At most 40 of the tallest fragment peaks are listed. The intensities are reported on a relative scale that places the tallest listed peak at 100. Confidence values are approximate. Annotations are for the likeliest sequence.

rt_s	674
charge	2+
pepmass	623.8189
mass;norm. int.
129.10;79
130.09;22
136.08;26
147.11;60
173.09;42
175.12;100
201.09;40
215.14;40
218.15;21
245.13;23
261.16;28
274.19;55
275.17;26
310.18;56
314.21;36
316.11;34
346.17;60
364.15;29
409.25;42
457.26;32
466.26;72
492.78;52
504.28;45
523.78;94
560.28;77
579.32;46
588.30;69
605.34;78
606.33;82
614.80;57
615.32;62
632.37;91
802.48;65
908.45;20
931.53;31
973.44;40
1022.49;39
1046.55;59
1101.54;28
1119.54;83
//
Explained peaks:
| m/z | ion |
|---|---|
| 173.09 | a2 |
| 175.12 | y1 |
| 201.09 | b2 |
| 274.19 | y2 |
| 316.11 | b3 |
| 457.26 | y8-H2O++ |
| 466.26 | y8++ |
| 504.28 | y4 |
| 523.78 | y9++ |
| 588.30 | y10++ |
| 632.37 | y5 |
| 802.48 | y7 |
| 931.53 | y8 |
| 973.44 | b9 |
| 1046.55 | y9 |
Possible identities:
1. AEDEGIKTEVR - high
Mass error: +2.5 ppm
Share of listed intensity explained: 43%
Bonds covered: 8 of 10
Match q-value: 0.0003
Protein match: Branched-chain-amino-acid aminotransferase (Celly_0337, F0RHR3)
Residues: 268-278
Protein's organism: Cellulophaga lytica
Observed mass: 1245.623 Da
Order not fixed by the main ion series: G5-I6, T8-E9

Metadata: Species listed for the study: Cellulophaga lytica and Pseudosulfitobacter pseudonitzschiae. Sample conditions: material: cells from agar colonies; medium: RMAR agar (1.2% agar). Digestion protease: trypsin. The peptide ions were fragmented by HCD; the mass spectrometer was Orbitrap Exploris 480.